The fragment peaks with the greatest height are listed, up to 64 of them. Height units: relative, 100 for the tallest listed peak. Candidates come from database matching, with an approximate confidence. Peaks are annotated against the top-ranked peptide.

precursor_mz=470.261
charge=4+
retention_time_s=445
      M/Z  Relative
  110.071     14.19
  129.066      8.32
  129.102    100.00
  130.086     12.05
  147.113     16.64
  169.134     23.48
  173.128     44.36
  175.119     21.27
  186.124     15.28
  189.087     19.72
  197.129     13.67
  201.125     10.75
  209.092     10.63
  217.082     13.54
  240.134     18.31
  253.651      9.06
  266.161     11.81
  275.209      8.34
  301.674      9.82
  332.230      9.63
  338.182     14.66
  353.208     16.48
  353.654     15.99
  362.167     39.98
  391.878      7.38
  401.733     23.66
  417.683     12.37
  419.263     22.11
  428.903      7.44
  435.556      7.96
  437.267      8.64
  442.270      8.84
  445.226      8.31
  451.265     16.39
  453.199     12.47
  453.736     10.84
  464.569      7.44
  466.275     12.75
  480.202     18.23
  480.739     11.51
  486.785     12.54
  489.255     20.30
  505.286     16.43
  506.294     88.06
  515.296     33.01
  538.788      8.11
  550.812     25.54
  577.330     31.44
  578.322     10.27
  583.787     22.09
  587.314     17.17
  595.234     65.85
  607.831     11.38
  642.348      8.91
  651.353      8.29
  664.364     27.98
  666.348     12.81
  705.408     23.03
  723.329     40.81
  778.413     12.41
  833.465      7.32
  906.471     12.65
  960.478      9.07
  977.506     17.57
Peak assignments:
  147.113 y1
  275.209 y2
  332.230 y3
  419.263 y4
  506.294 y5
  253.651 y5 2+
  577.330 y6
  664.364 y7
  778.413 y8
  906.471 y10
  453.736 y10 2+
  977.506 y11
  489.255 y11 2+
  538.788 y12 2+
  587.314 y13 2+
  391.878 y13 3+
  201.125 b2
  338.182 b3
  466.275 b4
  705.408 b7
  353.208 b7 2+
  401.733 b8 2+
  451.265 b9 2+
  486.785 b10 2+
  515.296 b11 2+
  550.812 b12 2+
  607.831 b13 2+
  651.353 b14 2+
  129.102 y1-H2O
  130.086 y1-NH3
  445.226 y10-NH3 2+
  960.478 y11-NH3
  480.739 y11-NH3 2+
  642.348 b14-H2O 2+
  173.128 a2
  129.066 int. AG
  169.134 int. PV-CO
  186.124 int. GK
  197.129 int. PV
  240.134 int. PAA
  266.161 int. HK
  110.071 Imm-H
Candidate peptides:
#1 TVHKPAAPVAGANSASSGKK 99%
Backbone bonds with an ion: 16 of 19
Protein match: ErfK/YbiS/YcfS/YnhG family protein (Amuc_0385, B2UNB2)
Residues: 226-245
Species: Akkermansia muciniphila
Neutral mass: 1877.015 Da

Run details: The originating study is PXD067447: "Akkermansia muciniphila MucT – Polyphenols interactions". Species sampled: Akkermansia muciniphila ATCC BAA-835. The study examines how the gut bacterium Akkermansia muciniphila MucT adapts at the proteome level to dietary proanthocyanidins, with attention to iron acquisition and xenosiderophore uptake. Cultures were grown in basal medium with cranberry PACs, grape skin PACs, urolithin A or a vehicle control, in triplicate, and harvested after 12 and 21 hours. The sample: strain: MucT (ATCC BAA-835); material: cells; medium: basal medium; treatment: vehicle control; time: 12 h. Digestion of the proteins employed trypsin. Instrument: Orbitrap Exploris 480; fragmentation: HCD.